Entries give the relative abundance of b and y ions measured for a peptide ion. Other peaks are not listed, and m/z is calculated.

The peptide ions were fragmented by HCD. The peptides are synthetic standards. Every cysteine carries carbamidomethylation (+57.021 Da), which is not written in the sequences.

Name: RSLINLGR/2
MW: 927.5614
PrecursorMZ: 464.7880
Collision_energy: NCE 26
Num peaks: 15
175.119 90 y1
232.140 7 y2
244.140 6 b2
292.679 3 b5 2+
345.224 7 y3
349.221 2 b6 2+
357.224 8 b3
459.267 13 y4
470.309 27 b4
572.352 16 y5
584.352 47 b5
685.436 23 y6
697.436 36 b6
754.457 68 b7
772.468 100 y7

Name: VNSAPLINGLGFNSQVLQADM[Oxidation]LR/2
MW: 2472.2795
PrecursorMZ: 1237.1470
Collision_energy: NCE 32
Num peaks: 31
175.119 26 y1
214.119 36 b2
288.203 12 y2
301.151 47 b3
372.188 25 b4
435.238 52 y3
469.241 12 b5
550.265 42 y4
582.325 22 b6
621.302 77 y5
695.409 19 b7
749.361 68 y6
804.414 5 y14 2+
809.452 4 b8
862.445 89 y7
866.473 8 b9
889.946 6 y16 2+
961.514 40 y8
979.557 5 b10
1003.030 5 y18 2+
1051.557 45 y19 2+
1087.075 3 y20 2+
1089.572 18 y9
1176.604 39 y10
1290.647 49 y11
1437.715 26 y12
1494.737 100 y13
1607.821 16 y14
1664.842 47 y15
1778.885 52 y16
1891.969 11 y17

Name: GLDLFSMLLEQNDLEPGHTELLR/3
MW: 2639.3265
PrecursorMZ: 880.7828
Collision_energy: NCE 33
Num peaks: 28
171.113 17 b2
175.119 12 y1
286.140 59 b3
288.203 5 y2
384.722 2 y6 2+
399.224 11 b4
401.287 5 y3
461.759 9 y8 2+
530.330 5 y4
546.292 4 b5
631.377 12 y5
697.357 3 y12 2+
761.386 5 y13 2+
764.365 3 b7
768.436 4 y6
825.908 11 y14 2+
882.450 17 y15 2+
922.510 100 y8
938.992 6 y16 2+
1004.512 6 y17 2+
1048.028 8 y18 2+
1051.553 16 y9
1121.562 5 y19 2+
1164.637 14 y10
1279.664 8 y11
1393.707 11 y12
1521.766 6 y13
1650.808 4 y14

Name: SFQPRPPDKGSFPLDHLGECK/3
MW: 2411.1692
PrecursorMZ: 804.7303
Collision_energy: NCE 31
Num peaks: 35
147.113 29 y1
235.108 47 b2
307.143 47 y2
363.166 19 b3
372.179 9 y6 2+
463.230 6 b8 2+
493.208 39 y4
534.761 61 y9 2+
555.788 6 b10 2+
599.304 11 b11 2+
606.292 27 y5
608.295 18 y10 2+
616.320 19 b5
672.838 7 b12 2+
680.322 9 y12 2+
743.350 51 y6
744.369 23 y13 2+
835.420 21 b15 2+
858.377 34 y7
898.935 7 y16 2+
903.950 6 b16 2+
925.453 33 b8
960.492 14 b17 2+
971.461 17 y8
1025.512 54 y18 2+
1053.524 30 b19 2+
1053.548 30 b9
1068.514 100 y9
1089.542 10 y19 2+
1110.569 10 b10
1197.601 12 b11
1215.583 11 y10
1302.615 7 y11
1344.670 19 b12
1359.636 6 y12

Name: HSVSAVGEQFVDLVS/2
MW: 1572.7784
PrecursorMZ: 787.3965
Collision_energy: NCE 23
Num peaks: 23
106.050 1 y1
205.118 14 y2
225.098 1 b2
318.202 2 y3
324.167 2 b3
411.199 2 b4
433.229 3 y4
448.217 5 b9 2+
482.236 6 b5
521.751 34 b10 2+
571.285 40 b11 2+
581.304 24 b6
628.799 100 b12 2+
638.326 3 b7
679.366 2 y6
685.341 74 b13 2+
734.875 28 b14 2+
767.368 12 b8
895.427 16 b9
1042.495 11 b10
1141.564 17 b11
1256.591 37 b12
1369.675 21 b13

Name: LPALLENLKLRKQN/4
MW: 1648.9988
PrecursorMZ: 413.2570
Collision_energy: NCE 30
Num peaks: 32
133.061 5 y1
211.144 28 b2
261.119 3 y2
282.181 52 b3
300.531 2 y7 3+
329.703 2 y5 2+
338.545 4 y8 3+
381.560 1 y9 3+
389.214 4 y3
393.751 17 y6 2+
395.265 23 b4
419.254 7 y10 3+
421.271 1 b11 3+
450.293 18 y7 2+
456.949 13 y11 3+
480.628 8 y12 3+
496.811 2 b9 2+
507.314 46 y8 2+
512.979 51 y13 3+
545.315 10 y4
553.353 2 b10 2+
571.836 49 y9 2+
628.378 100 y10 2+
637.392 1 b6
658.399 19 y5
684.920 54 y11 2+
720.438 48 y12 2+
751.435 2 b7
786.494 13 y6
899.578 3 y7
1013.621 3 y8
1142.664 2 y9